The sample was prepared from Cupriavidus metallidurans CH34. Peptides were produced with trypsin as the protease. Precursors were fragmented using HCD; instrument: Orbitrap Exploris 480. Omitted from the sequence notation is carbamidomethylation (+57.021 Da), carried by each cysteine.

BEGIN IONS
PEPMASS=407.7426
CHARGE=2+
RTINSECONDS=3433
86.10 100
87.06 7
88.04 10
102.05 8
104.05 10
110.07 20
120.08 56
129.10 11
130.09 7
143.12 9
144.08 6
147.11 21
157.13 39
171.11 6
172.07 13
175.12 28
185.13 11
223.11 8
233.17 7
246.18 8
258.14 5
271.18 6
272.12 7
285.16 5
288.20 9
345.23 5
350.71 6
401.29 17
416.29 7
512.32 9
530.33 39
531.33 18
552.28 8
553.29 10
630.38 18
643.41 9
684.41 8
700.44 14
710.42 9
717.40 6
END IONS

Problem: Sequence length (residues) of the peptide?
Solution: 7 residues long.

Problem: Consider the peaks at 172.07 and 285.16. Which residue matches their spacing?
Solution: It works out to 113.09, which fits leucine or isoleucine (L/I) (residue mass 113.08).

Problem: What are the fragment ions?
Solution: y1 175.12; y2 288.20; y3 401.29; y4 530.33; y5 643.41; y6 700.44; b2 172.07; b3 285.16; y2-NH3 271.18; y4-H2O 512.32; a1 87.06; a2 144.08; internal GL-CO 143.12; internal GL 171.11; imm. L/I 86.10; imm. E 102.05

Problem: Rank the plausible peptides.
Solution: NGLELIR, probability 0.99

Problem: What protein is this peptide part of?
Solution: Two component transcriptional regulator, LuxR family (Rmet_4516, Q1LEP5), residues 61 to 67.

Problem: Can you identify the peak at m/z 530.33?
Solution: m/z 530.33 = y4; the last 4 residues (ELIR), charge 1+.

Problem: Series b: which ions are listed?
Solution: b2 and b3.